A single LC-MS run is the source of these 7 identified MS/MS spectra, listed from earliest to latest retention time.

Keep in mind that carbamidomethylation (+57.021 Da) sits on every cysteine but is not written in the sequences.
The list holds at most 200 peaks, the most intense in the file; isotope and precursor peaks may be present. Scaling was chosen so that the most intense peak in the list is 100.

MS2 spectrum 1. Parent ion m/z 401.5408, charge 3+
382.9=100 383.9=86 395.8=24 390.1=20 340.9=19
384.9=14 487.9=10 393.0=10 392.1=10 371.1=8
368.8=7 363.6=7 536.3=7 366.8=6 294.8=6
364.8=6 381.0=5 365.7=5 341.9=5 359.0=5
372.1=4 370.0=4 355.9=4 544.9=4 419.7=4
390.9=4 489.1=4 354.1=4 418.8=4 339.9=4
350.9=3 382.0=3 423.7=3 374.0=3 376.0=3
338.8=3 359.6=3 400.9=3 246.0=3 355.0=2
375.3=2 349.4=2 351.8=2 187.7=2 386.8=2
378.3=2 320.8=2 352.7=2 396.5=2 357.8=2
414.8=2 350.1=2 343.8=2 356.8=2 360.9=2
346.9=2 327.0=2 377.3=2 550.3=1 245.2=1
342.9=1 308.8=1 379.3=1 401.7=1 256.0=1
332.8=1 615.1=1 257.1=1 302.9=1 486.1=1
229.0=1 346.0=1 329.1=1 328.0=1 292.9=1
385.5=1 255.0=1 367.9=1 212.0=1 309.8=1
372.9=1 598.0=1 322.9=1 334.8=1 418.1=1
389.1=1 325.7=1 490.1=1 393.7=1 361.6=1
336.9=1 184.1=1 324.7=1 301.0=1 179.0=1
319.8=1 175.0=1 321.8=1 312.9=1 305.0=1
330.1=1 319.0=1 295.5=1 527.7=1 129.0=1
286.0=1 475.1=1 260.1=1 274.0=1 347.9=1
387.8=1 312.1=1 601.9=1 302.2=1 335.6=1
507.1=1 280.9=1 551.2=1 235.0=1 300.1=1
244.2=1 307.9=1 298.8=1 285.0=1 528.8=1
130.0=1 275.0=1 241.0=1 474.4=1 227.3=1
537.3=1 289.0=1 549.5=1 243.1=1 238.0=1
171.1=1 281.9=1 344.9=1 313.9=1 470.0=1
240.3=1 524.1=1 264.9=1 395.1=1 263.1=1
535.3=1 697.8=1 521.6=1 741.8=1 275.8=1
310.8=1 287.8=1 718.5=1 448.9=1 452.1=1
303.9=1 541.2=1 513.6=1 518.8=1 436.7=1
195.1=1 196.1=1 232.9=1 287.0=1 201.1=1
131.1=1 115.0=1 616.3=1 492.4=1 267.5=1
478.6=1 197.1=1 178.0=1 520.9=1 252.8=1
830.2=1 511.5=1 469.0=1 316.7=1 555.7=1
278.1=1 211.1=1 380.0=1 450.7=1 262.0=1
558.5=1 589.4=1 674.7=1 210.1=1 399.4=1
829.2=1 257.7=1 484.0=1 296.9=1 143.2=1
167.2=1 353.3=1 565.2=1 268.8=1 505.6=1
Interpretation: NNKEEVDKAR
Confidence: fairly high
Lower-ranked matches: nothing close
Calculated mass: 1201.6051 Da
Share of listed intensity explained: 9%
Identified fragments: 246.0 is y(2); 294.8 is y(5)^2+; 395.8 is parent-H2O^3+; 487.9 is y(8)^2+; 544.9 is y(9)^2+

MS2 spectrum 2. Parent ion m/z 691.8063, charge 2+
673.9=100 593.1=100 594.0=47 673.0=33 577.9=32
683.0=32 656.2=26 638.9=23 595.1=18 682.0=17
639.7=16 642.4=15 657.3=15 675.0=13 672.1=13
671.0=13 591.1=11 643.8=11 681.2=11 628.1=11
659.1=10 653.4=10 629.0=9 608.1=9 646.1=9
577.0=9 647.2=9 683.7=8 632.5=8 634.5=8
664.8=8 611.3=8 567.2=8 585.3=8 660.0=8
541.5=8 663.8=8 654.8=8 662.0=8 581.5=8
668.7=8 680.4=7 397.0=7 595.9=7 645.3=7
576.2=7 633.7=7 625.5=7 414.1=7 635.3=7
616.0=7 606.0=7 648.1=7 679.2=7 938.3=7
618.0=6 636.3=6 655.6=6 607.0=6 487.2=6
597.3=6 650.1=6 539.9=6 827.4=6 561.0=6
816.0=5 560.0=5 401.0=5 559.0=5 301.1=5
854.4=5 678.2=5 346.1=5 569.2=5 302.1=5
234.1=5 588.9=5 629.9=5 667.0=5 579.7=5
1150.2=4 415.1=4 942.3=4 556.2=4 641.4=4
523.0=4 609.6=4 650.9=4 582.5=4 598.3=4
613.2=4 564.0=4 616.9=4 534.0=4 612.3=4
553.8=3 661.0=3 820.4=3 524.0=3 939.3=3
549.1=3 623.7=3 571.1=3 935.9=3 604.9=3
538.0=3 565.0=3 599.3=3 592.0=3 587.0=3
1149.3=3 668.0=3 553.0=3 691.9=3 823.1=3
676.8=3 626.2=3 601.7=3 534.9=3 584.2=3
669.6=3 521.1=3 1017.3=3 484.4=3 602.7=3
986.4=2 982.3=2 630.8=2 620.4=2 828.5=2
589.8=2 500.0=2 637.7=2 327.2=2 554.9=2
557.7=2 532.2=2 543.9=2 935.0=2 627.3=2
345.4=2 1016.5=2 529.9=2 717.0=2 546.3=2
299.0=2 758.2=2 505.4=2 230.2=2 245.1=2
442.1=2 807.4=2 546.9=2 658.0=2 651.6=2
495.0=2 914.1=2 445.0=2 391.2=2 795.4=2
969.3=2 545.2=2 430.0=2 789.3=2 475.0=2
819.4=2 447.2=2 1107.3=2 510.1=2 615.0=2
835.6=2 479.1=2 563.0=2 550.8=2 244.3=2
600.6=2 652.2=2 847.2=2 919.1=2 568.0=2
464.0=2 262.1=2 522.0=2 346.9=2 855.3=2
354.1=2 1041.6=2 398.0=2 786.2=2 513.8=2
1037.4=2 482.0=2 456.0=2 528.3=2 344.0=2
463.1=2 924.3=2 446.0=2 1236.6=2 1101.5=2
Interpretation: DDDVDQQGLYSK
Confidence: fairly high
Lower-ranked matches: nothing close
Calculated mass: 1381.5998 Da
Share of listed intensity explained: 6%
Identified fragments: 234.1 is y(2); 346.1 is b(3); 532.2 is a(5); 567.2 is y(5); 577.0 is y(10)^2+; 634.5 is y(11)^2+; 683.0 is parent-H2O^2+; 986.4 is b(9)

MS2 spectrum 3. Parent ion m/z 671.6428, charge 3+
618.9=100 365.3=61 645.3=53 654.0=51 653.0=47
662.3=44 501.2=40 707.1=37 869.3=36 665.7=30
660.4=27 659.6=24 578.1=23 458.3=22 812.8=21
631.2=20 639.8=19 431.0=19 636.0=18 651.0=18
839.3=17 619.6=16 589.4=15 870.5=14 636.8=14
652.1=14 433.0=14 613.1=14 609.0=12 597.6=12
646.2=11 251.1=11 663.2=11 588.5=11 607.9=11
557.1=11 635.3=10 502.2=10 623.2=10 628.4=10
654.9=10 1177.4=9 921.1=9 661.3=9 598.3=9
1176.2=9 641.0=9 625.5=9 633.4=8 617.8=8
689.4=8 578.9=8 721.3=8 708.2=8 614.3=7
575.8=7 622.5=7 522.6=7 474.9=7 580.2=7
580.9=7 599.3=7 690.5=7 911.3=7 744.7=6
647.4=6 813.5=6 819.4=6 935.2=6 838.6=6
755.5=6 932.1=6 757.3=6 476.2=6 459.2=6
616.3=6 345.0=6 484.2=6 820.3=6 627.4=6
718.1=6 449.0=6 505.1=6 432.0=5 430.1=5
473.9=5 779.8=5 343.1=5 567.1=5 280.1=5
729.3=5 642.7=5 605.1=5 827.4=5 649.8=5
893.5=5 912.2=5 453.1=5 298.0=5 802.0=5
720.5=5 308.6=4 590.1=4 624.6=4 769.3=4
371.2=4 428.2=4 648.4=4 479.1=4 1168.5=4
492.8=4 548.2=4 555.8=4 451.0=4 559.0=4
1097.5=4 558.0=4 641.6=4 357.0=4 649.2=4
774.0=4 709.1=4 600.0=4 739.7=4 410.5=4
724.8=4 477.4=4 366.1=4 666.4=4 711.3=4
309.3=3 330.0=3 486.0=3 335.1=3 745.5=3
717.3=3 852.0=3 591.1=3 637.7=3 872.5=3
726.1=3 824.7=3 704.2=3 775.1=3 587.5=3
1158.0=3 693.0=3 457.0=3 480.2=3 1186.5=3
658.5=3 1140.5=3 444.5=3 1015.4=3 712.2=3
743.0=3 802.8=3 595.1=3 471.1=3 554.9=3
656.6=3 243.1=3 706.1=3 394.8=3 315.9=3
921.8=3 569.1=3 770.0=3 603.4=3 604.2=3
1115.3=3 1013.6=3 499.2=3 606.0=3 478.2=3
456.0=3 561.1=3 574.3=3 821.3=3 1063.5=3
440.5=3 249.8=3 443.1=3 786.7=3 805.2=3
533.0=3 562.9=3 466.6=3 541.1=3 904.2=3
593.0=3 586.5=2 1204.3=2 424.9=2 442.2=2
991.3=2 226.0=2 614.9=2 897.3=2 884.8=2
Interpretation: QFISCSINKDIEENCR
Confidence: high
Lower-ranked matches: nothing close
Calculated mass: 2011.9092 Da
Share of listed intensity explained: 17%
Identified fragments: 335.1 is y(2); 431.0 is y(3)-H2O or y(10)^3+; 578.1 is y(4); 589.4 is y(9)^2+; 597.6 is b(10)^2+; 636.0 is b(5); 654.0 is b(11)^2+; 665.7 is parent-H2O^3+; 689.4 is y(11)^2+; 707.1 is y(5); 708.2 is y(5) 13C; 812.8 is y(13)^2+; 869.3 is y(14)^2+; 1177.4 is y(9)

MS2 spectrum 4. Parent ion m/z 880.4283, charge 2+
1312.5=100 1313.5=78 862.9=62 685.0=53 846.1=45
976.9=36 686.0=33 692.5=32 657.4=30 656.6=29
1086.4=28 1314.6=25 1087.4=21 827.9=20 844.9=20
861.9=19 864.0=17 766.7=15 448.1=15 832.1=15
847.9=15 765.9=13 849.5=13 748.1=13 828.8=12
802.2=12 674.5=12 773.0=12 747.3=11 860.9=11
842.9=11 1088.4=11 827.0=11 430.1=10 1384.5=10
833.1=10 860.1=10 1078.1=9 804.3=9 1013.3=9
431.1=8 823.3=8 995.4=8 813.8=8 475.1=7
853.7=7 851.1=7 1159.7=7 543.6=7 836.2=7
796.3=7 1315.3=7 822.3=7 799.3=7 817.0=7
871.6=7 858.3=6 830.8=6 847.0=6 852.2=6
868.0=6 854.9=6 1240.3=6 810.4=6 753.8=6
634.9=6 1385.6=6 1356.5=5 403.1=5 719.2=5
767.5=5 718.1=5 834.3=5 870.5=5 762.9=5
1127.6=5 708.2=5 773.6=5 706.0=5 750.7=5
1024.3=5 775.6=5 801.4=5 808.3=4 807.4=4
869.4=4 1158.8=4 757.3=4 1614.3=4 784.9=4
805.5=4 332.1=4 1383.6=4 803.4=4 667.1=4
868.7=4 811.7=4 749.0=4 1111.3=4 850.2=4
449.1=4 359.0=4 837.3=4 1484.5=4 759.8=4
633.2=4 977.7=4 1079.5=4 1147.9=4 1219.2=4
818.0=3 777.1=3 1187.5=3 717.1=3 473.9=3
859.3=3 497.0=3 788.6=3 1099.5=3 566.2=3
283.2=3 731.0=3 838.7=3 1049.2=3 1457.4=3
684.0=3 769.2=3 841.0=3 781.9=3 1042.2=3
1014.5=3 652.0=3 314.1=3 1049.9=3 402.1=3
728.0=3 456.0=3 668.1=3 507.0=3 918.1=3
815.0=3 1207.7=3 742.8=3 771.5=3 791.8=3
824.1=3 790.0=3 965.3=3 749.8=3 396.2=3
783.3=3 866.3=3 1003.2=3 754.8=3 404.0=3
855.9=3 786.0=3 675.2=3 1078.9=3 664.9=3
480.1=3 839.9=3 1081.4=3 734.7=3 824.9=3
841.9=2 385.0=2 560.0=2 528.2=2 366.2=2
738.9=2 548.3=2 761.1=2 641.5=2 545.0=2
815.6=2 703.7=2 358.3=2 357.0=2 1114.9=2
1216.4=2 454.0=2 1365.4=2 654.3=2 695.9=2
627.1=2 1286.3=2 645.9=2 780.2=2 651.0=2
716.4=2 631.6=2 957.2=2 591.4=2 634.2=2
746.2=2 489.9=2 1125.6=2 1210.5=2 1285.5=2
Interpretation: GTAFAPEPLEGGSAAQEK
Confidence: high
Lower-ranked matches: nothing close
Calculated mass: 1758.8424 Da
Share of listed intensity explained: 25%
Identified fragments: 430.1 is b(5)-H2O; 448.1 is b(5); 449.1 is b(5) 13C; 475.1 is y(4); 633.2 is y(6); 634.2 is y(6) 13C; 692.5 is y(14)^2+; 747.3 is y(8); 765.9 is y(15)^2+; 842.9 is y(17)-H2O^2+; 866.3 is b(9)-H2O; 995.4 is b(10)-H2O; 1013.3 is b(10); 1086.4 is y(11); 1087.4 is y(11) 13C; 1127.6 is b(12); 1285.5 is b(14); 1312.5 is y(13); 1313.5 is y(13) 13C; 1356.5 is b(15); 1383.6 is y(14); 1484.5 is b(16)

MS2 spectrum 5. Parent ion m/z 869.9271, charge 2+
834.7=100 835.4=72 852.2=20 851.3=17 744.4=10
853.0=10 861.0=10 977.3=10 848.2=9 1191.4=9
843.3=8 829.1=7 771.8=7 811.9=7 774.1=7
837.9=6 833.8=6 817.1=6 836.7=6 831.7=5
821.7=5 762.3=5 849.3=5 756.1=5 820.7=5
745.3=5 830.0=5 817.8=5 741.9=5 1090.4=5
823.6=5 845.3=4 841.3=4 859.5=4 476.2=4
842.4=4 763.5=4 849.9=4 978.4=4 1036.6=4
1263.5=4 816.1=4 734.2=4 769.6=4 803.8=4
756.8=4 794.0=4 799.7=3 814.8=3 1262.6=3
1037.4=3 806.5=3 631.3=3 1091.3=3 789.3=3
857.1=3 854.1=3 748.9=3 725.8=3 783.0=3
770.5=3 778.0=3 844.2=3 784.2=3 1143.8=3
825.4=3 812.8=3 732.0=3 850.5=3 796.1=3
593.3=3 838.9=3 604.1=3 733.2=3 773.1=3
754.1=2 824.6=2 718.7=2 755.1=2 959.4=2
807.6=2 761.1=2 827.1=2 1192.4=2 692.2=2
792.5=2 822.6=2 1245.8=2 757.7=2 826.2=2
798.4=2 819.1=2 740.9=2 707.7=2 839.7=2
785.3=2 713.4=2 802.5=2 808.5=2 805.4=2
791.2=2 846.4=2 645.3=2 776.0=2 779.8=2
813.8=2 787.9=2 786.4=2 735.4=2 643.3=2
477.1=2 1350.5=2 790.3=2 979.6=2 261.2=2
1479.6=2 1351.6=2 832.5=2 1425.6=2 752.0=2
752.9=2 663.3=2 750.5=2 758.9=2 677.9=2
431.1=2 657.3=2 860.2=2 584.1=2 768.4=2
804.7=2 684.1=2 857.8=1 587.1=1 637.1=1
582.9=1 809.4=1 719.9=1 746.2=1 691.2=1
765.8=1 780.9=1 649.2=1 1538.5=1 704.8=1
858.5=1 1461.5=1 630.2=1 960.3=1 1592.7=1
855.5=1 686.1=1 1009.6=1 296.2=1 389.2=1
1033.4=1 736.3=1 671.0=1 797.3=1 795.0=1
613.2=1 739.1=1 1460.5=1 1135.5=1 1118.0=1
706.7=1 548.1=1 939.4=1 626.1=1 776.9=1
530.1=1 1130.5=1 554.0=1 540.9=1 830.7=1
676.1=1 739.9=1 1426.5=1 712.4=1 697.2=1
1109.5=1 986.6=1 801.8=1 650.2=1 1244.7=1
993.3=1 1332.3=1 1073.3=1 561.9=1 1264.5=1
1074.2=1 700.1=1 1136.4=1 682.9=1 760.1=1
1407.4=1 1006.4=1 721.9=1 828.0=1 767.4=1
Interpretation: VTIYATLEDEQSGANK
Confidence: fairly high
Lower-ranked matches: nothing close
Calculated mass: 1737.8421 Da
Share of listed intensity explained: 13%
Identified fragments: 476.2 is y(5); 477.1 is y(5) 13C; 604.1 is y(6); 631.3 is b(6)-H2O; 744.4 is b(7)-H2O; 745.3 is b(7)-H2O 13C; 762.3 is b(7); 848.2 is y(8); 849.3 is y(8) 13C; 861.0 is parent-H2O^2+; 977.3 is y(9); 1090.4 is y(10); 1091.3 is y(10) 13C; 1191.4 is y(11); 1192.4 is y(11) 13C; 1262.6 is y(12); 1263.5 is b(11); 1264.5 is b(11) 13C

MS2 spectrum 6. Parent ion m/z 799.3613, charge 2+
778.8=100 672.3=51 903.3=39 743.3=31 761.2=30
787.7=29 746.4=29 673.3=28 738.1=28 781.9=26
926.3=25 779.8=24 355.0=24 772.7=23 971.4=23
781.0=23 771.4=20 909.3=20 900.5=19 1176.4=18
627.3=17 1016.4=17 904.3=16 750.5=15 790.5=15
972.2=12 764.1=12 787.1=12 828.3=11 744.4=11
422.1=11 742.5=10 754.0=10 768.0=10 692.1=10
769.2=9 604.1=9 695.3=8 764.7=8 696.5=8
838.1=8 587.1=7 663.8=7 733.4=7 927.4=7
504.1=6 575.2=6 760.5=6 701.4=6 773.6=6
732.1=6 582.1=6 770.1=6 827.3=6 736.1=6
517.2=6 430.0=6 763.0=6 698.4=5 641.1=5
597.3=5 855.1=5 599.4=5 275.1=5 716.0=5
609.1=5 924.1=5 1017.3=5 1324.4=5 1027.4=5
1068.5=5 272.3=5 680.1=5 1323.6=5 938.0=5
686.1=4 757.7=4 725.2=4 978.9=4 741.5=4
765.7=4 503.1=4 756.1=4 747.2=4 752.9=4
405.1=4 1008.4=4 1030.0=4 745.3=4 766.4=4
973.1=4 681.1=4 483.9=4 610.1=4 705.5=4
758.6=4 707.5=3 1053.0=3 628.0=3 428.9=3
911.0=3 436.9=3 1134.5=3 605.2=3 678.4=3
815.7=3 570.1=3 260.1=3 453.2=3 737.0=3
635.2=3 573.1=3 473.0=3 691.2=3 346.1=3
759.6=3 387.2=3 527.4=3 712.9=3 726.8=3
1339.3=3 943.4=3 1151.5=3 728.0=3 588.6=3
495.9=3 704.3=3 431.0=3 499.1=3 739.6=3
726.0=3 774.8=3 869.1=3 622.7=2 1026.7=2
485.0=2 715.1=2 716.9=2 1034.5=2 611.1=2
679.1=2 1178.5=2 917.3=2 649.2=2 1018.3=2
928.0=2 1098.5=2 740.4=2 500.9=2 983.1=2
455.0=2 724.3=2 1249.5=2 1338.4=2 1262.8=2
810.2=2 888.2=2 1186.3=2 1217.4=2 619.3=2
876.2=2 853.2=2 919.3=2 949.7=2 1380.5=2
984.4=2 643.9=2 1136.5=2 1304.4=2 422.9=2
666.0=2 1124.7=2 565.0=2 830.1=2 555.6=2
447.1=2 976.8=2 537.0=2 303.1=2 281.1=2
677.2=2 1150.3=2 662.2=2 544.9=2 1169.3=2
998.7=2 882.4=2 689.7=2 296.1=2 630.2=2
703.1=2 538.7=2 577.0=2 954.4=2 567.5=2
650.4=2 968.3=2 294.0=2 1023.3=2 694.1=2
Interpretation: CNFCICPESGILK
Confidence: fairly high
Lower-ranked matches: nothing close
Calculated mass: 1596.7099 Da
Share of listed intensity explained: 15%
Identified fragments: 260.1 is y(2); 275.1 is b(2); 405.1 is b(3)-NH3; 422.1 is b(3); 517.2 is y(5); 582.1 is b(4); 695.3 is b(5); 743.3 is y(7); 744.4 is y(7) 13C; 790.5 is parent-H2O^2+; 855.1 is b(6); 903.3 is y(8); 904.3 is y(8) 13C; 1016.4 is y(9); 1017.3 is y(9) 13C; 1176.4 is y(10); 1323.6 is y(11); 1338.4 is b(11)

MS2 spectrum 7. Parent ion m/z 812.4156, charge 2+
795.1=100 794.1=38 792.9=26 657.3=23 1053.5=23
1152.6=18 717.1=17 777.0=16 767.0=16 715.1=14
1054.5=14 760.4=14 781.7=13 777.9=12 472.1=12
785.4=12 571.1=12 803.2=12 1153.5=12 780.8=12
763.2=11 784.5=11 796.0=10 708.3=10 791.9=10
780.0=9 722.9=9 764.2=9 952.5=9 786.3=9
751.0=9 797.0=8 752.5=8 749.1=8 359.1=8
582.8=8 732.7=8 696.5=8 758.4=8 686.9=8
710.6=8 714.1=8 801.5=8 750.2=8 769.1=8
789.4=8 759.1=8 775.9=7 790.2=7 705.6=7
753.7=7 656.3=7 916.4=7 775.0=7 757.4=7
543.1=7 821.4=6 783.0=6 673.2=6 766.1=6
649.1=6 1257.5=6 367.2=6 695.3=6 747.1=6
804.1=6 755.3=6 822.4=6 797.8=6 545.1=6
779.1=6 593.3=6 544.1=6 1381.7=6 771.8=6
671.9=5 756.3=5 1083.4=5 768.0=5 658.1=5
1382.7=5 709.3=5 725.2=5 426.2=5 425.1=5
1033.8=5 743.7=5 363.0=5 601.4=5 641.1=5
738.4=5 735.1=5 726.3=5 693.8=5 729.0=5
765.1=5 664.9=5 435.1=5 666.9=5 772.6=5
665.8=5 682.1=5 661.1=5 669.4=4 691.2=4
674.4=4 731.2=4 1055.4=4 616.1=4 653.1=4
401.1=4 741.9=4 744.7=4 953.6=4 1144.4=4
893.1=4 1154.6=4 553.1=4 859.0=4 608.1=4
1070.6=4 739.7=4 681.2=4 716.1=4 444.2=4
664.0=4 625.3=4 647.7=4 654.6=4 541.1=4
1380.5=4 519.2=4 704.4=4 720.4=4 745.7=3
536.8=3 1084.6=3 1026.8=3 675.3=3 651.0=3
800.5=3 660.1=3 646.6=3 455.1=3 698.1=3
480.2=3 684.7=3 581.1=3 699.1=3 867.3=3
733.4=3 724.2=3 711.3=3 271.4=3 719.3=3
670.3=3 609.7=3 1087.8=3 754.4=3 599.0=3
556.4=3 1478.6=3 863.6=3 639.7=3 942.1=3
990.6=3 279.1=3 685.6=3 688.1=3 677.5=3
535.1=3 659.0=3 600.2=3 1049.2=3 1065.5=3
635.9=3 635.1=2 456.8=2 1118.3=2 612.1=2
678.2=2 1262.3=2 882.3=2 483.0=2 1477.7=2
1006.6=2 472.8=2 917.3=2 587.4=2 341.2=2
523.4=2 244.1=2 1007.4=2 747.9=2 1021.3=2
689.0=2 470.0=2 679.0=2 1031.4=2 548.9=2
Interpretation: DQDIVTMLDLLGYK
Confidence: fairly high
Lower-ranked matches: nothing close
Calculated mass: 1622.8226 Da
Share of listed intensity explained: 16%
Identified fragments: 244.1 is b(2); 359.1 is b(3); 367.2 is y(3); 455.1 is b(4)-NH3; 472.1 is b(4); 480.2 is y(4); 571.1 is b(5); 593.3 is y(5); 708.3 is y(6); 709.3 is y(6) 13C; 803.2 is b(7); 804.1 is b(7) 13C; 821.4 is y(7); 916.4 is b(8); 917.3 is b(8) 13C; 952.5 is y(8); 953.6 is y(8) 13C; 1031.4 is b(9); 1053.5 is y(9); 1054.5 is y(9) 13C; 1144.4 is b(10); 1152.6 is y(10); 1153.5 is y(10) 13C; 1257.5 is b(11); 1477.7 is b(13)

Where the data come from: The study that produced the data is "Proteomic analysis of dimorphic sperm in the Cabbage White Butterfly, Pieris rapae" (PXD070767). Taxonomy: Pieris rapae rapae. Sperm from ejaculatory duct separated by panning in PBS with protease inhibitor, pelleted; tryptic peptides on 50 cm PepMap C18, 240 min gradient, Orbitrap Fusion Lumos DDA positive mode, CID MS2; label-free quantification in Proteome Discoverer 2.4. The sample: health: wild-caught adult male. Digested with trypsin. The instrument in this experiment was Orbitrap Fusion Lumos; ions were fragmented by CID. The fragment scans are low resolution (about ±0.5 m/z).